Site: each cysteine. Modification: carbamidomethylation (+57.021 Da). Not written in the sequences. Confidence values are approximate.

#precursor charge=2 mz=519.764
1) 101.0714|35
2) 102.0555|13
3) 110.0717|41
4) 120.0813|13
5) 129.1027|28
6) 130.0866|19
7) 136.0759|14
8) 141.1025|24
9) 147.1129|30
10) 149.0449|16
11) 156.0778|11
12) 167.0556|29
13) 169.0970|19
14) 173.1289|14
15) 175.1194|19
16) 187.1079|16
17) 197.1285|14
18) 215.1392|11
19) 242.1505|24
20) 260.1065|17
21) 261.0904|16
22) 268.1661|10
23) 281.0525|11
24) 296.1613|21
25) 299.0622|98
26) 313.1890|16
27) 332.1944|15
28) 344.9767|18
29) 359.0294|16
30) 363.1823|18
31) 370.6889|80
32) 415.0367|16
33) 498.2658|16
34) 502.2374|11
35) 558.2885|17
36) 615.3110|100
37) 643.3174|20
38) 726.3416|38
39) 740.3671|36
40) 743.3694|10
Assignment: (-17.03)-QALQGPENAK, 99%
Theoretical neutral mass: 1037.5142 Da; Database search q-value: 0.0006; Taxon: Gallus gallus; Residues whose order the peaks leave open: Q1-L3, P6-E7, N8-A9
Identified fragments: 101.0714 is imm. Q | 102.0555 is imm. E | 129.1027 is y1-H2O | 130.0866 is y1-NH3 | 147.1129 is y1 | 268.1661 is a3 | 296.1613 is b3 | 313.1890 is int. ALQ | 332.1944 is y3 | 363.1823 is y7-H2O++ | 558.2885 is y5 | 615.3110 is y6 | 726.3416 is y7-NH3 | 743.3694 is y7

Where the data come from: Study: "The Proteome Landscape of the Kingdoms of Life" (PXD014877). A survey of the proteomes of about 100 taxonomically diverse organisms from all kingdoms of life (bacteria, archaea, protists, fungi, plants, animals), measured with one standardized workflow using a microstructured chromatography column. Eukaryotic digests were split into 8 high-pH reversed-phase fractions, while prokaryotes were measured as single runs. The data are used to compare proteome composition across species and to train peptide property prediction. Conditions of this sample: organism: Gallus gallus; fraction: high-pH fraction 7. Cleavage enzyme: trypsin. Recorded with HCD fragmentation (instrument: Q Exactive).